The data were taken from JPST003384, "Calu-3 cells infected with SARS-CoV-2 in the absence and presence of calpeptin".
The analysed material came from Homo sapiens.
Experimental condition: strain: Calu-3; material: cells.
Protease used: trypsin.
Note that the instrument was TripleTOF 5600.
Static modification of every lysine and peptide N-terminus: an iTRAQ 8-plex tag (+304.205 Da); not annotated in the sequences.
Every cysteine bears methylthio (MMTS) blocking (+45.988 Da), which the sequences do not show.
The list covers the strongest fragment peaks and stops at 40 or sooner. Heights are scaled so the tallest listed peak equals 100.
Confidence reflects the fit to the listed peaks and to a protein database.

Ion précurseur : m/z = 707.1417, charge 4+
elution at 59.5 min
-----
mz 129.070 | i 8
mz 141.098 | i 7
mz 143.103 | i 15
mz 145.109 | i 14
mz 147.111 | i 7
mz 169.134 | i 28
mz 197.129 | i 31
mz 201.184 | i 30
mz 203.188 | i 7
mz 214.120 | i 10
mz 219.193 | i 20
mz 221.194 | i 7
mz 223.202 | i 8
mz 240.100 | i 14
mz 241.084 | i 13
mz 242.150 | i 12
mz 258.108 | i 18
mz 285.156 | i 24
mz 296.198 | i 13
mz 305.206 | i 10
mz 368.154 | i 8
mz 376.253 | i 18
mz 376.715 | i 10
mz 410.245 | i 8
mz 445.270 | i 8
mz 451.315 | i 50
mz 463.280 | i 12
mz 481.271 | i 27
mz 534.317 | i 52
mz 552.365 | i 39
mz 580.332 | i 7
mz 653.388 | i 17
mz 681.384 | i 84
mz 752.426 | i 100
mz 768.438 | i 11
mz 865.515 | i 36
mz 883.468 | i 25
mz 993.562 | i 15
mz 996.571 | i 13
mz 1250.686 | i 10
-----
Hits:
  ASAFALQEQPVVNAVIDDTTK, 0.99
Intensity explained: 72%; Bond coverage: 12 of 20; Neutral mass: 2824.538 Da; Order not fixed by the main ion series: E8-Q9, P10-I16, D18-T19
Fragment assignments: 169.13 internal PV-CO, 197.13 internal PV, 214.12 internal VN, 242.15 internal LQ, 258.11 internal QE, 285.16 internal VNA, 296.20 internal PVV, 376.25 b1, 445.27 b2-H2O, 451.32 y1, 463.28 b2, 534.32 b3, 552.37 y2, 653.39 a4, 681.38 b4, 752.43 b5, 768.44 y4, 865.52 b6, 883.47 y5, 993.56 b7, 1250.69 b9